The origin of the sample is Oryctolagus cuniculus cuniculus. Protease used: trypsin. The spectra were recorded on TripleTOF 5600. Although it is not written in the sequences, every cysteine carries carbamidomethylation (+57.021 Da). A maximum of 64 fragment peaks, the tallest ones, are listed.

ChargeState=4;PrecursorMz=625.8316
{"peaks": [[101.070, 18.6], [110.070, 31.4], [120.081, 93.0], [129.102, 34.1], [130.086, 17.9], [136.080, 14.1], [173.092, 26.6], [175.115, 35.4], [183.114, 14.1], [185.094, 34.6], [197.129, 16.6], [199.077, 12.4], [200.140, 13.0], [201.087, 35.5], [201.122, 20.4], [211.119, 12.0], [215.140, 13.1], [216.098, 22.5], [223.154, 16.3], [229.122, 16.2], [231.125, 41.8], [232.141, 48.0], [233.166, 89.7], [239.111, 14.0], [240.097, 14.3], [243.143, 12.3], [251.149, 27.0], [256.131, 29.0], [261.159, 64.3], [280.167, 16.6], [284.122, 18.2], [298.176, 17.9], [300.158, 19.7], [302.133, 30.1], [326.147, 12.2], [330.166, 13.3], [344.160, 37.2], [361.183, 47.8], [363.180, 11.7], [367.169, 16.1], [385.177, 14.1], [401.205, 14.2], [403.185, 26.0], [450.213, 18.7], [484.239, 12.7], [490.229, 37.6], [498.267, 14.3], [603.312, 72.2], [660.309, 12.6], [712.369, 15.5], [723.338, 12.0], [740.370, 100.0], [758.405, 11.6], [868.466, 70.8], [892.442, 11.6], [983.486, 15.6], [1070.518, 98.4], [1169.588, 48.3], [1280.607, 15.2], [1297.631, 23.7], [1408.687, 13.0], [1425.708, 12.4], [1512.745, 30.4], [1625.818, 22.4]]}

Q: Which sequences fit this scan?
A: IFLTTAEVISQQVSDKHLEEGR
Assignment confidence: very strong, 99%

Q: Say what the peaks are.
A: {"y2": 232.141, "y3": 361.183, "y4": 490.229, "y5": 603.312, "y6": 740.370, "y7": 868.466, "y8": 983.486, "y9": 1070.518, "y10": 1169.588, "y11": 1297.631, "y12": 1425.708, "y13": 1512.745, "y14": 1625.818, "b2": 261.159, "y3-NH3": 344.160, "y6-NH3": 723.338, "y11-NH3": 1280.607, "y12-NH3": 1408.687, "b7-H2O": 758.405, "a2": 233.166, "TA internal": 173.092, "IS-H2O internal": 183.114, "LT-H2O internal": 197.129, "AE internal": 201.087, "IS internal": 201.122, "LT internal": 215.140, "SQ internal": 216.098, "HL-CO internal": 223.154, "HL internal": 251.149, "TAE-H2O internal": 284.122, "AEV internal": 300.158, "TAE internal": 302.133, "TAEV internal": 401.205, "TTAE internal": 403.185, "imm(Q)": 101.070, "imm(H)": 110.070, "imm(F)": 120.081}

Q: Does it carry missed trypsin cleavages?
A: Yes, 1: after K16.

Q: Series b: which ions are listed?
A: b2.

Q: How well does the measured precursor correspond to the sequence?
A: We calculate m/z 625.8315, so the error is +0.2 ppm.